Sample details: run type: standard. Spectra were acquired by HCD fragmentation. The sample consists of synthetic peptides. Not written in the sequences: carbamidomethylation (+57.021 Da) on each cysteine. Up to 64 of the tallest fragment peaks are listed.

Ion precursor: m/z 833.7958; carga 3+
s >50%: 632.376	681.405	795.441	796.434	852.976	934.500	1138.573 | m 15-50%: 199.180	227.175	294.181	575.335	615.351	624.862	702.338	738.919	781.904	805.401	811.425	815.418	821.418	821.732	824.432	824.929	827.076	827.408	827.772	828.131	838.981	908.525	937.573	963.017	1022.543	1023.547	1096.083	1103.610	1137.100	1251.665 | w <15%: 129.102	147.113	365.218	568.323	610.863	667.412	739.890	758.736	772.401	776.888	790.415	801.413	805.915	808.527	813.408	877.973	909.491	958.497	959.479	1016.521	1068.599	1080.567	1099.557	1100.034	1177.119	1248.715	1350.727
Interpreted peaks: y1-H2O = 129.102 | y1 = 147.113 | a2 = 199.180 | b2 = 227.175 | y2 = 294.181 | y3 = 365.218 | b10++ = 575.335 | y6-NH3 = 615.351 | b11++ = 624.862 | y6 = 632.376 | b12++ = 681.405 | b13++ = 738.919 | y14++ = 781.904 | y7 = 795.441 | b14++ = 796.434 | b7 = 808.527 | p-NH3+++ = 828.131 | b15++ = 852.976 | y8 = 908.525 | b16++ = 934.500 | b8 = 937.573 | b17++ = 963.017 | y18++ = 1016.521 | y9 = 1023.547 | y19++ = 1080.567 | b20++ = 1103.610 | y20++ = 1137.100 | y10 = 1138.573 | b11 = 1248.715 | y11 = 1251.665 | y12 = 1350.727
Ranking:
- LLLKKPDEPDVLDDLYGPIAFK: 99%
Formula: C118H187N25O34
Calculated monoisotopic mass: 2498.3672 Da
Matched intensity: 68%
Backbone bonds with an ion: 16 of 21